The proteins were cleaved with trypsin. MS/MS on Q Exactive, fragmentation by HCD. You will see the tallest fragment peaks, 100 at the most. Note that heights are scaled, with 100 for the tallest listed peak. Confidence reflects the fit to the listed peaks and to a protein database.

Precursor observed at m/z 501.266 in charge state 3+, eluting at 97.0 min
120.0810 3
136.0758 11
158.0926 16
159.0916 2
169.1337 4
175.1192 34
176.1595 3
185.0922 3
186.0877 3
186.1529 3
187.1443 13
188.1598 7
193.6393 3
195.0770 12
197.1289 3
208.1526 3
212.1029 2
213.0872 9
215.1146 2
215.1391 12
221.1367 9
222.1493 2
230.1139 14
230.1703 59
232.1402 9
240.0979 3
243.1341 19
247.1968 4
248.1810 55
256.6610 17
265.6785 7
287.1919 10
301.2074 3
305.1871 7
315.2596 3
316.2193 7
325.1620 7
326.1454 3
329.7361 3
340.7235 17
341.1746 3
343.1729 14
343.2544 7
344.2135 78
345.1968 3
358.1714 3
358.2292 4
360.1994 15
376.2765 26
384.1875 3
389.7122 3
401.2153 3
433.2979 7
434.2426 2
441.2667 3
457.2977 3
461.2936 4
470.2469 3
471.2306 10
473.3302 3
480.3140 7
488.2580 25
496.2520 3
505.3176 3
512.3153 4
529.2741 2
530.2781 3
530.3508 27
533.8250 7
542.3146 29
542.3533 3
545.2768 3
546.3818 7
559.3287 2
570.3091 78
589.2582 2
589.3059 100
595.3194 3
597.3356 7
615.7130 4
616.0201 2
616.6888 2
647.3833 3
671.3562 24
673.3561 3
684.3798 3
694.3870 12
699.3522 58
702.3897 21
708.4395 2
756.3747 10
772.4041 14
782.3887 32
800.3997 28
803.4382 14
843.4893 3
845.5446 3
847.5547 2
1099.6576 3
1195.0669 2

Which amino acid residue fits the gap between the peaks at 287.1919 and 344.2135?
The spacing comes out at 57.0216. That corresponds to glycine (G), residue mass 57.0215.

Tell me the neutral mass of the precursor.
It is 1500.776 Da, since (m/z − 1.00728) × 3 gives that value.

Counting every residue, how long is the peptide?
Residue count: 12.

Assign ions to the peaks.
175.1192 y1 | 232.1402 y2 | 360.1994 y3 | 488.2580 y4 | 589.3059 y5 | 702.3897 y6 | 803.4382 y7 | 287.1919 b1 | 344.2135 b2 | 441.2667 b3 | 570.3091 b4 | 699.3522 b5 | 800.3997 b6 | 158.0926 y1-NH3 | 215.1146 y2-NH3 | 343.1729 y3-NH3 | 470.2469 y4-H2O | 471.2306 y4-NH3 | 684.3798 y6-H2O | 782.3887 b6-H2O | 316.2193 a2 | 542.3146 a4 | 671.3562 a5 | 772.4041 a6 | 186.0877 QG internal | 187.1443 TI-CO internal | 197.1289 TI-H2O internal | 212.1029 TQ-H2O internal | 215.1391 TI internal | 230.1139 TQ internal | 358.1714 TQQ internal | 230.1703 whole tag

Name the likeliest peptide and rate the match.
(tmt)-GGPEETITQQGR
Estimated confidence: confident

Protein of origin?
Specifically androgen-regulated gene protein (SARG, Q9BW04), residues 95 to 106.

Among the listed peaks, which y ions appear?
y1, y2, y3, y4, y5, y6 and y7.